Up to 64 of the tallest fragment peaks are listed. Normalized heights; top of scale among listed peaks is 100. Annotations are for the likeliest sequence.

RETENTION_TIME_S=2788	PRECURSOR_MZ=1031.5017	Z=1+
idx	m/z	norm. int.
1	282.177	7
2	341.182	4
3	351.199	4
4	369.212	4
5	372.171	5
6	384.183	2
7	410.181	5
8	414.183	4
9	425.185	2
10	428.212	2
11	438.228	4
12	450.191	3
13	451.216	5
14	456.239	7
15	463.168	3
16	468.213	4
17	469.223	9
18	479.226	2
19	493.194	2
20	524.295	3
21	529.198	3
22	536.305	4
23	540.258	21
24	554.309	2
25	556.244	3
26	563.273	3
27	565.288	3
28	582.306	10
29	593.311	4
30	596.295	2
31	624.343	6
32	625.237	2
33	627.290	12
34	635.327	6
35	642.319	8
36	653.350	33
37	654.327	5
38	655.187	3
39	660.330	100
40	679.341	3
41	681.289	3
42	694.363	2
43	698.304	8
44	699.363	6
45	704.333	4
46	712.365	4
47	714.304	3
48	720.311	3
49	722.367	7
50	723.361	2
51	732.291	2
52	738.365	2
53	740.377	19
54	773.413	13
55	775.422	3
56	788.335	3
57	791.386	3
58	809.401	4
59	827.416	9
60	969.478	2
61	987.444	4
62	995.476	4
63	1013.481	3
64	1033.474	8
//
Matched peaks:
ion	m/z
int. PLA	282.177
int. PLAS	369.212
b3	372.171
y4	450.191
b4-18	451.216
int. PLASS	456.239
b4	469.223
a5	554.309
y5	563.273
b5	582.306
b6-18	635.327
y6-18	642.319
b6	653.350
y6	660.330
b7-18	722.367
b7-18 iso1	723.361
b7	740.377
y7	773.413
b8-18	809.401
b8	827.416
precursor-18	1013.481
Best hit: EELPLASSW, probability 99%
Molecular formula: C47H70N10O16; Mass error: -2.6 ppm; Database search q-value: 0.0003; Observed mass: 1030.494 Da

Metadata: Sample organism: Homo sapiens. Sample details: material: pleural effusion cells; clinical group: epithelioid malignant pleural mesothelioma; extract: HLA class I peptides (W6/32 immunoprecipitation). The peptides were not produced by a protease digestion step. Mass spectrometer: Bruker Daltonics timsTOF series.